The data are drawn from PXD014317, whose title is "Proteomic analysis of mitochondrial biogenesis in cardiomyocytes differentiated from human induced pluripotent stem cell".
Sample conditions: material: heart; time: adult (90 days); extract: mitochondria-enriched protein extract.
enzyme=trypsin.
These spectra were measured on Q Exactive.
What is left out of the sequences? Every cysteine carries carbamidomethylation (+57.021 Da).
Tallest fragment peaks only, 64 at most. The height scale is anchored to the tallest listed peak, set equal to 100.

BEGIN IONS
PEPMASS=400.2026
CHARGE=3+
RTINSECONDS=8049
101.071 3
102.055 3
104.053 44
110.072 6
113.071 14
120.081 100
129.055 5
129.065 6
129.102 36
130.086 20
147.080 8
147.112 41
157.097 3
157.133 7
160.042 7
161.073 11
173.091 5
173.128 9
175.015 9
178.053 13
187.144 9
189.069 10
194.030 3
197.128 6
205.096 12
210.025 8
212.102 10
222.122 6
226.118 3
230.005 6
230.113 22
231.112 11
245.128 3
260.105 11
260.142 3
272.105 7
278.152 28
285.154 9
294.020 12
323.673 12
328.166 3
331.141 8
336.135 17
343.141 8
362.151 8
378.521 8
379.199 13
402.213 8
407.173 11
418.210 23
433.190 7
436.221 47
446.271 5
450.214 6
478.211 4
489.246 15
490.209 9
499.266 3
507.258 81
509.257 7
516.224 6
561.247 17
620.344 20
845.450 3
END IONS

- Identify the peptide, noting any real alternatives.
  FGMAATLAGTMK
Reliability: almost certain, 99%

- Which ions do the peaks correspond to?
  101.07	int. AG-CO
104.05	M immonium
120.08	F immonium
129.07	int. AG
129.10	y1-H2O
130.09	y1-NH3
147.11	y1
161.07	int. GM-CO
173.09	int. AT
189.07	int. GM
205.10	b2
212.10	int. AGT-H2O
230.11	int. AGT
245.13	y5-H2O 2+
260.11	int. GMA
260.14	y2-H2O
278.15	y2
331.14	int. GMAA
336.14	b3
379.20	y3
407.17	b4
418.21	y4-H2O
436.22	y4
450.21	a5
478.21	b5
489.25	y5-H2O
507.26	y5
561.25	b6-H2O
620.34	y6
845.45	y9-H2O

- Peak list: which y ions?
  y1, y2, y3, y4, y5 and y6.

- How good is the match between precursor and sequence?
  Expected m/z 400.2035; deviation -2.2 ppm.

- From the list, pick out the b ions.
  b2, b3, b4 and b5.